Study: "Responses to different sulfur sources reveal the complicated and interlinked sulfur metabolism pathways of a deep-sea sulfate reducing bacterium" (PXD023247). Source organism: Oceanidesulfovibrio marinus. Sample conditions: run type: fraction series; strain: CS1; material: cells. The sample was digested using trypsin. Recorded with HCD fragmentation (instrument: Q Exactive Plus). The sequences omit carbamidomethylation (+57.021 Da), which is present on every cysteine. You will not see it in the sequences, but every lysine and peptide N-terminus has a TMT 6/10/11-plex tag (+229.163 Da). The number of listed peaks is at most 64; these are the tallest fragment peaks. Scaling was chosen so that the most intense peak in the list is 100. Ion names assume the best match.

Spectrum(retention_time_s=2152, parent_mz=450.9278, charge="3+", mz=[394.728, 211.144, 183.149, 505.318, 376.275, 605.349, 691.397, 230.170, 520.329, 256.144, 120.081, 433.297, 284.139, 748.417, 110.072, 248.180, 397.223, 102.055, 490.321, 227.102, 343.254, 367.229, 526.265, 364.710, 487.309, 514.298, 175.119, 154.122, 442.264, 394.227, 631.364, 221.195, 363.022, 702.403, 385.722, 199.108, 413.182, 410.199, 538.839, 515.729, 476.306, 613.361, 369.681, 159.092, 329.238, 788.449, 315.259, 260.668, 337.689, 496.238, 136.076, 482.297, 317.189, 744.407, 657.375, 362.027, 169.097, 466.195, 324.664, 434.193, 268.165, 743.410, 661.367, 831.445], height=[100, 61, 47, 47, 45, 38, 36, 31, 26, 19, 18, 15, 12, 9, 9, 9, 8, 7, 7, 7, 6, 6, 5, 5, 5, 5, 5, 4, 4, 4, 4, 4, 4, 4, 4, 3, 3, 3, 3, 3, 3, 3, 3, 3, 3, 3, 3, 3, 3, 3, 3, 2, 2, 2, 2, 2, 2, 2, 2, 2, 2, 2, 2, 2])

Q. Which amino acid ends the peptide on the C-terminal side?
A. K, that is, lysine.

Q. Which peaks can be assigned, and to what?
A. y1 +K (376.275), y2 +G (433.297), y3 +S (520.329), y3 2+ (260.668), b1 +L (343.254), b2 +F (490.321), b3 +D (605.349), b4 +P (702.403), b5 +E (831.445), y4-H2O (631.364), y5-H2O 2+ (364.710), a1 (315.259), imm E (102.055), imm F (120.081), whole tag (230.170)

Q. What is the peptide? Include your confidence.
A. LFDPESGK, 99%

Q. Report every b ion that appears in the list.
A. b1, b2, b3, b4 and b5.